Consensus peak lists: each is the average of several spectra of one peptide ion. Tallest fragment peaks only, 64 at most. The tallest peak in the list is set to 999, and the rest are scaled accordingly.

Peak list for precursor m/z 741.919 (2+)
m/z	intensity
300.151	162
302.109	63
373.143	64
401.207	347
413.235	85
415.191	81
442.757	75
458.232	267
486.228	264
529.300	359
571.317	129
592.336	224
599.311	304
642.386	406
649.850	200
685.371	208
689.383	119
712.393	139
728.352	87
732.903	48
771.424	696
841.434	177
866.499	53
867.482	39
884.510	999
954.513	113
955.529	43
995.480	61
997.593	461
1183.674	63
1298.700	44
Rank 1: LADWLLEIKPER - 0.99
Matched intensity: 94%
Order not fixed by the main ion series: P10-R12
Peaks accounted for:
- 300.151: b3
- 302.109: int(DW)
- 373.143: int(ADW)
- 401.207: y3
- 415.191: int(DWL)
- 442.757: y7²⁺
- 458.232: a4
- 486.228: b4
- 529.300: y4
- 571.317: a5
- 592.336: y9²⁺
- 599.311: b5
- 642.386: y5
- 649.850: y10²⁺
- 685.371: y11²⁺
- 712.393: b6
- 732.903: prec-H2O²⁺
- 771.424: y6
- 841.434: b7
- 866.499: y7-H2O
- 867.482: y7-NH3
- 884.510: y7
- 954.513: b8
- 955.529: b8 isotope
- 997.593: y8
- 1183.674: y9
- 1298.700: y10

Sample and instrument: Sampled organism(s): Zea mays. MS/MS fragmentation: CID.